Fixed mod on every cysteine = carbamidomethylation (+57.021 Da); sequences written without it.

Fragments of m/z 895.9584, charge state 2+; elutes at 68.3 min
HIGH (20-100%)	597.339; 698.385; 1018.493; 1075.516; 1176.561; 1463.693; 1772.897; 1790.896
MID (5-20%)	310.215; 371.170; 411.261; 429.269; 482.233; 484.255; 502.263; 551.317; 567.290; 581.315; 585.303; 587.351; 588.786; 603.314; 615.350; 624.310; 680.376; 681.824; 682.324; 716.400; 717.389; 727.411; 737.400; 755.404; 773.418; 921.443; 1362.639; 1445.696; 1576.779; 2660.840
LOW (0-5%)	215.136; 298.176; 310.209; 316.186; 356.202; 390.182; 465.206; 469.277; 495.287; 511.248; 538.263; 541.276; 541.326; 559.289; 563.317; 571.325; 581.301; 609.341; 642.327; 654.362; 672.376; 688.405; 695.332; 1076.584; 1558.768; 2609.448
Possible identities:
* ITITWTGPPNEVSGYR (prob. 0.99)
Elemental formula: C81H123N21O25
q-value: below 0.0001
Peaks accounted for:
482.23,y4+
581.30,y5+ +V
921.44,y8+ +PNE
1018.49,y9+ +P
1075.52,y10+ +G
538.26,y10++
1176.56,y11+ +T
588.79,y11++
1362.64,y12+ +W
681.82,y12++
1463.69,y13+ +T
1576.78,y14+ +I
215.14,b2+ +IT
429.27,b4+ +IT
615.35,b5+ +W
716.40,b6+ +T
773.42,b7+ +G
465.21,y4-NH3+
1445.70,y13-H2O+
1558.77,y14-H2O+
310.22,b3-H2O+
411.26,b4-H2O+
597.34,b5-H2O+
698.39,b6-H2O+
755.40,b7-H2O+
587.35,a5+
688.41,a6+
1790.90,parent+
298.18,TIT-H2O internal
316.19,TIT internal
502.26,TITW internal
682.32,y12++ 13C

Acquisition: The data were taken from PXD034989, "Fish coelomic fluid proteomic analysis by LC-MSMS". The digesting enzyme was trypsin. What were the spectra measured on? timsTOF Pro.